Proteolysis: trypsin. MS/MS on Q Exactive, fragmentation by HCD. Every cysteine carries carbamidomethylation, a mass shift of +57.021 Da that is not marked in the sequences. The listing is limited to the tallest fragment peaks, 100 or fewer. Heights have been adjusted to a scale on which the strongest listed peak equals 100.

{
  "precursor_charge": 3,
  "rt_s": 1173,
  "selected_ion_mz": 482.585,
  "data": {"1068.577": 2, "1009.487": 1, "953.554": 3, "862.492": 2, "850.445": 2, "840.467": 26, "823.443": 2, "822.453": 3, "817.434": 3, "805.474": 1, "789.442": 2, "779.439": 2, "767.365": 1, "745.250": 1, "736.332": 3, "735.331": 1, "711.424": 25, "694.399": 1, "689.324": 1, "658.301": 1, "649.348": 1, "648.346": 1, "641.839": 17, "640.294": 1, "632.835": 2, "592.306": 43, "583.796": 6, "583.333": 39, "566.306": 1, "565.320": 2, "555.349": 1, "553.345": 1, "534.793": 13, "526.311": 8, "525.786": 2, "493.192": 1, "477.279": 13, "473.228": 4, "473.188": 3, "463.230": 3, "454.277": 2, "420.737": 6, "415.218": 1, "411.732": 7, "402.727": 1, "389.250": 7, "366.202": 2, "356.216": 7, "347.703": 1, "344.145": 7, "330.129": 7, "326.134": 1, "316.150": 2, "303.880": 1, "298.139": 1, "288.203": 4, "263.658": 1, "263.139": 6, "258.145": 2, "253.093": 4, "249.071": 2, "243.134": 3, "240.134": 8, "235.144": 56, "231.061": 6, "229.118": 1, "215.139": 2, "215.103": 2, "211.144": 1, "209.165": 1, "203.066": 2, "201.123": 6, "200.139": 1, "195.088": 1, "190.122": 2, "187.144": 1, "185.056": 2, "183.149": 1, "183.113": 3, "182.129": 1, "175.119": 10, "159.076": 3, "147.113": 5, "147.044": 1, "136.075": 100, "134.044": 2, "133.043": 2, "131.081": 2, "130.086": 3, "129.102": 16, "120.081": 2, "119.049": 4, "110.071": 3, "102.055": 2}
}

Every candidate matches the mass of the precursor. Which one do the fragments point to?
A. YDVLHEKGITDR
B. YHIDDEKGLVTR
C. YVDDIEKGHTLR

C, YVDDIEKGHTLR. Compare the matched b and y ions: 4 for A, 2 for B and 18 for C.

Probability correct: 0.99
Interpreted peaks: 175.119 -> y1; 288.203 -> y2; 389.250 -> y3; 526.311 -> y4; 263.658 -> y4^2; 583.333 -> y5; 711.424 -> y6; 356.216 -> y6^2; 840.467 -> y7; 420.737 -> y7^2; 953.554 -> y8; 477.279 -> y8^2; 1068.577 -> y9; 534.793 -> y9^2; 592.306 -> y10^2; 641.839 -> y11^2; 263.139 -> b2; 493.192 -> b4; 565.320 -> y5-H2O; 566.306 -> y5-NH3; 694.399 -> y6-NH3; 347.703 -> y6-NH3^2; 822.453 -> y7-H2O; 823.443 -> y7-NH3; 411.732 -> y7-H2O^2; 525.786 -> y9-H2O^2; 583.796 -> y10-NH3^2; 632.835 -> y11-H2O^2; 235.144 -> a2; 187.144 -> internal-TL-CO; 195.088 -> internal-GH; 201.123 -> internal-DI-CO; 203.066 -> internal-DD-CO; 215.103 -> internal-VD; 215.139 -> internal-TL; 229.118 -> internal-DI; 231.061 -> internal-DD; 240.134 -> internal-EK-H2O; 243.134 -> internal-IE; 258.145 -> internal-EK; 330.129 -> internal-VDD; 344.145 -> internal-DDI; 473.188 -> internal-DDIE; 102.055 -> imm. E; 110.071 -> imm. H; 136.075 -> imm. Y